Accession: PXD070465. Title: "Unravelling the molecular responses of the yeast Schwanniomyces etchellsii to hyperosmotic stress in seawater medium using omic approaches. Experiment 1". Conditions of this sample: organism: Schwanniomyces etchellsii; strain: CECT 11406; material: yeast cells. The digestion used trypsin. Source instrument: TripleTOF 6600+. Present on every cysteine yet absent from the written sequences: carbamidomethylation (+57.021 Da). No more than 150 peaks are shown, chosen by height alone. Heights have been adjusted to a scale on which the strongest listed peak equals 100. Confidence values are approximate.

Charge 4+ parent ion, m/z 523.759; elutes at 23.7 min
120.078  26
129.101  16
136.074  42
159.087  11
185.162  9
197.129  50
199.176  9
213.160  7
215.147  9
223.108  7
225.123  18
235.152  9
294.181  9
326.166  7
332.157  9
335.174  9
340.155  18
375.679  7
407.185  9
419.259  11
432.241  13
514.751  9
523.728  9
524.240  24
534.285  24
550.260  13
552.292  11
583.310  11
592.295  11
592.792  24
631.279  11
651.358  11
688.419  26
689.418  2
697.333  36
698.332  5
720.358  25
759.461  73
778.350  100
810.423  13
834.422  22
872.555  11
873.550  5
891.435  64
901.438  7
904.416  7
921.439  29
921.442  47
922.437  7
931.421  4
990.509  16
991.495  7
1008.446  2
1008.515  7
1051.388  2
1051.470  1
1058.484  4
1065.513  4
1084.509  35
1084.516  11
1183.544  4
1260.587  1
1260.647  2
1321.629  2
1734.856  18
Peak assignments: 120.078 immonium F, 129.101 y1-H2O, 136.074 immonium Y, 213.160 int IV, 225.123 b2-H2O, 340.155 b3-H2O, 419.259 y4, 534.285 y5, 552.292 int PHGFI, 592.295 y10(2+), 631.279 b6-H2O, 651.358 int PHGFIV, 720.358 y6, 778.350 b7-H2O, 834.422 y7, 891.435 b8-H2O, 904.416 y8-NH3, 921.442 y8, 922.437 y8 M+1, 990.509 b9-H2O, 1008.515 b9, 1084.509 y9, 1734.856 y15
Candidate: ELDPHGFIVYSNWDGSKK
Conf.: 90%
Formula: C96H138N24O29
Bond coverage: 8 of 17
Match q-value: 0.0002
Order taken from the database: E1-D3, P4-I8, G15-K18